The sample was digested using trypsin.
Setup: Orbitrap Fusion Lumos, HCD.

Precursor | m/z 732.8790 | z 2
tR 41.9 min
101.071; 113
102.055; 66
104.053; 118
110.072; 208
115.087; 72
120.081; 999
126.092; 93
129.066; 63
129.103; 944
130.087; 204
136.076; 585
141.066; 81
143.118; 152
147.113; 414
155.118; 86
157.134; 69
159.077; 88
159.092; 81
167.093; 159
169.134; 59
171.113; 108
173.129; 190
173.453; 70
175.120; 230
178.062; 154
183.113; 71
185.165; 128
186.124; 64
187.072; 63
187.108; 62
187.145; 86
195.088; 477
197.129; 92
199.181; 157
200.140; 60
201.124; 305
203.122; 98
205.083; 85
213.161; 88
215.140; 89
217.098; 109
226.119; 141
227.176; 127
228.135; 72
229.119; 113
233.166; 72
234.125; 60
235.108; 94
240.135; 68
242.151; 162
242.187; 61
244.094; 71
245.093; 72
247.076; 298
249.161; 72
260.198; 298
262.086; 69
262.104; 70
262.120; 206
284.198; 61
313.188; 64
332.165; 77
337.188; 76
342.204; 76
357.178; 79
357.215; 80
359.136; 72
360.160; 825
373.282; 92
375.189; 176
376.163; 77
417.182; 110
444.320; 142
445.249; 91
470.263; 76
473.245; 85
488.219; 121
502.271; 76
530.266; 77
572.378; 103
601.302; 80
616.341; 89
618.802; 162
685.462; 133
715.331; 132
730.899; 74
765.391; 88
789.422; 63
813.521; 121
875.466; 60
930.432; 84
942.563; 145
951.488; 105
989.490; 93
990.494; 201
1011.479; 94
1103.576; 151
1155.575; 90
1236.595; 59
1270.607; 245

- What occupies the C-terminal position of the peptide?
  Lysine, written K.

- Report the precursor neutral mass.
  Applying (m/z − 1.00728) × 2 yields 1463.743 Da.

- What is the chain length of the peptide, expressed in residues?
  12 amino acid residues.

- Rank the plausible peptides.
  FNNM(+15.99)EQLQAIIK (99%)

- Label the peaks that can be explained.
  imm(F) (120.081), y1-H2O (129.103), y1 (147.113), y2 (260.198), b2 (262.120), y1-NH3 (130.087), y8 (942.563), y4 (444.320), y6 (685.462), y7 (813.521), imm(M) (104.053), imm(Q) (101.071), y5 (572.378), y3 (373.282), b3 (376.163), b3-NH3 (359.136), b2-NH3 (245.093), imm(E) (102.055), int(LQA) (313.188), y2-H2O (242.187), a2 (234.125)